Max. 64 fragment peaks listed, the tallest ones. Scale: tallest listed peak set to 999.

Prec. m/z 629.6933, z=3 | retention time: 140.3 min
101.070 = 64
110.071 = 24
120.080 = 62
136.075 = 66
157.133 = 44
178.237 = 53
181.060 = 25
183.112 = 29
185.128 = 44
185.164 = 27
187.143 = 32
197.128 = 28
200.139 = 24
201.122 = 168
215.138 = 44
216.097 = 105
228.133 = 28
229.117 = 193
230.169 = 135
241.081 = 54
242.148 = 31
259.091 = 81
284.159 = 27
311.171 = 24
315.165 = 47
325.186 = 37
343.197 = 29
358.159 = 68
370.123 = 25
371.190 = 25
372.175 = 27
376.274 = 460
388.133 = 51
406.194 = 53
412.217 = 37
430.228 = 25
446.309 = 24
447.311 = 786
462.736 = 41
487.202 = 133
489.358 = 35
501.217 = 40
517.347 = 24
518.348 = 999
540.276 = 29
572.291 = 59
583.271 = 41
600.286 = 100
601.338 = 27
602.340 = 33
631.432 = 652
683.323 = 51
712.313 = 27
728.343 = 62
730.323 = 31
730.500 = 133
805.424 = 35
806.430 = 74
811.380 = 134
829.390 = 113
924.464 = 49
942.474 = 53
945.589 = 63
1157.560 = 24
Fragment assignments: 376.27 is y(1); 447.31 is y(2); 518.35 is y(3); 631.43 is y(4); 730.50 is y(5); 945.59 is y(7); 229.12 is b(2); 358.16 is b(3); 487.20 is b(4); 600.29 is b(5); 728.34 is b(6); 829.39 is b(7); 942.47 is b(8); 1157.56 is b(10); 811.38 is b(7)-H2O; 924.46 is b(8)-H2O; 201.12 is a(2); 572.29 is a(5); 157.13 is int. LA-CO; 185.13 is int. LA; 187.14 is int. TL-CO; 197.13 is int. TL-H2O; 200.14 is int. QV-CO; 215.14 is int. TL; 216.10 is int. SQ; 228.13 is int. QV; 241.08 is int. EE-H2O; 242.15 is int. IQ; 259.09 is int. EE; 315.17 is int. SQV; 325.19 is int. IQT-H2O; 343.20 is int. IQT; 370.12 is int. EEE-H2O; 371.19 is int. EIQ; 372.18 is int. EEI; 388.13 is int. EEE; 430.23 is int. QTLS; 501.22 is int. EEEI; 101.07 is Imm-Q; 230.17 is whole tag
Plausible peptides: {"VEEEIQTLSQVLAAK[TMT6plex]": "very strong"}
Modified residues: a TMT 6/10/11-plex tag on K15
Precursor error: +0.9 ppm
Bonds covered: 12 of 14
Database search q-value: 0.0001
Source protein: Tumor protein D52 (TPD52, A0ABI7W8N9)
Residues: 178-192
Neutral mass: 1886.058 Da
Residues whose order the peaks leave open: V1-E2, S9-Q10

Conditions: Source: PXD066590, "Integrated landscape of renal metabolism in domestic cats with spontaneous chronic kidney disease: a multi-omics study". Species of origin: Felis catus. Sample conditions: material: kidney cortex. The enzyme used for digestion was trypsin. Which instrument? Orbitrap Fusion Lumos.